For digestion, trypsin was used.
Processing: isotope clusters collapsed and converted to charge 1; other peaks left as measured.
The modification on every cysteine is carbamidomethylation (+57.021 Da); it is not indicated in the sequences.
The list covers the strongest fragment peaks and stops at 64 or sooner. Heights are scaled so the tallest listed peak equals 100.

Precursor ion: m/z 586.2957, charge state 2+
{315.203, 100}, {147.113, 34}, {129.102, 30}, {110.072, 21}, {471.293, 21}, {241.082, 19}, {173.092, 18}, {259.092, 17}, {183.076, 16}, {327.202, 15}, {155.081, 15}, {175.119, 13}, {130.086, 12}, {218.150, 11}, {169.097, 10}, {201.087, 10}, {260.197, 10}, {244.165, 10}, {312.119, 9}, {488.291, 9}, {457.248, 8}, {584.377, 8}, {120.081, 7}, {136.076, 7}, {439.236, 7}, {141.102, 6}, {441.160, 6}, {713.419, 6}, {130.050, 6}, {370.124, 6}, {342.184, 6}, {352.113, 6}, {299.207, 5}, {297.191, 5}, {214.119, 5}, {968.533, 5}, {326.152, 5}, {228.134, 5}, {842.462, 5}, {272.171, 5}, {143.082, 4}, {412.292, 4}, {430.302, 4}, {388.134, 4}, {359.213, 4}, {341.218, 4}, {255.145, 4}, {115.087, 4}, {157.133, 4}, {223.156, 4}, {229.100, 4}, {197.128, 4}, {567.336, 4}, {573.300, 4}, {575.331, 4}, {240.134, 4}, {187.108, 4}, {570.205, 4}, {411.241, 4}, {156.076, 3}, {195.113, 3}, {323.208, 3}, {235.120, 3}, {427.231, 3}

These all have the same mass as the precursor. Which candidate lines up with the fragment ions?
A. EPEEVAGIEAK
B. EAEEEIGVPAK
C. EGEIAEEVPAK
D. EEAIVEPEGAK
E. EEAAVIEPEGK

Pick B, EAEEEIGVPAK.

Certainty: 0.99
Annotation: 147.11 y(1); 218.15 y(2); 315.20 y(3); 471.29 y(5); 584.38 y(6); 713.42 y(7); 842.46 y(8); 201.09 b(2); 129.10 y(1)-H2O; 130.09 y(1)-NH3; 297.19 y(3)-H2O; 183.08 b(2)-H2O; 312.12 b(3)-H2O; 441.16 b(4)-H2O; 570.21 b(5)-H2O; 173.09 a(2); 141.10 int PA-CO; 169.10 int PA; 197.13 int VP; 241.08 int EE-H2O; 259.09 int EE; 370.12 int EEE-H2O; 388.13 int EEE